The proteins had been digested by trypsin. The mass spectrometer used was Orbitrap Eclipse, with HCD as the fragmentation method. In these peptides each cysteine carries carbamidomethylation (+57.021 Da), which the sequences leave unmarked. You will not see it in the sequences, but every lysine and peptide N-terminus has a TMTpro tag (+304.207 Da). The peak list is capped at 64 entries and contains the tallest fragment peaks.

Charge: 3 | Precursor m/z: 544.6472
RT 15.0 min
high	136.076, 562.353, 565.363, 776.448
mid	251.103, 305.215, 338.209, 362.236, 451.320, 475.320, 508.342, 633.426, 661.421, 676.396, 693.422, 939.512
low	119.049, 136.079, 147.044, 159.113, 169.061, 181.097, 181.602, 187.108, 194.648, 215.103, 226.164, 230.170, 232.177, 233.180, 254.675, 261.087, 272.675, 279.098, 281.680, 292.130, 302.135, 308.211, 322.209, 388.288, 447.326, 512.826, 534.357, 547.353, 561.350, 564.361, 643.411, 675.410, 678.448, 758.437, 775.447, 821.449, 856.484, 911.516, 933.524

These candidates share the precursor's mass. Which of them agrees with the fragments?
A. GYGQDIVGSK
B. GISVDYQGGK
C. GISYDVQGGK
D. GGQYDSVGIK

It's B: GISVDYQGGK.

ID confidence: 99%
Fragment matches:
| m/z | ion |
|---|---|
| 136.076 | imm Y |
| 159.113 | internal-SV-CO |
| 187.108 | internal-SV |
| 215.103 | internal-VD |
| 226.164 | y1 2+ |
| 251.103 | internal-DY-CO |
| 254.675 | y2 2+ |
| 279.098 | internal-DY |
| 292.130 | internal-YQ |
| 302.135 | internal-SVD |
| 305.215 | intact tag |
| 362.236 | b1 |
| 447.326 | a2 |
| 451.320 | y1 |
| 475.320 | b2 |
| 508.342 | y2 |
| 534.357 | a3 |
| 547.353 | y3-H2O |
| 562.353 | b3 |
| 565.363 | y3 |
| 633.426 | a4 |
| 643.411 | b4-H2O |
| 661.421 | b4 |
| 675.410 | y4-H2O |
| 676.396 | y4-NH3 |
| 693.422 | y4 |
| 758.437 | b5-H2O |
| 776.448 | b5 |
| 856.484 | y5 |
| 911.516 | a6 |
| 939.512 | b6 |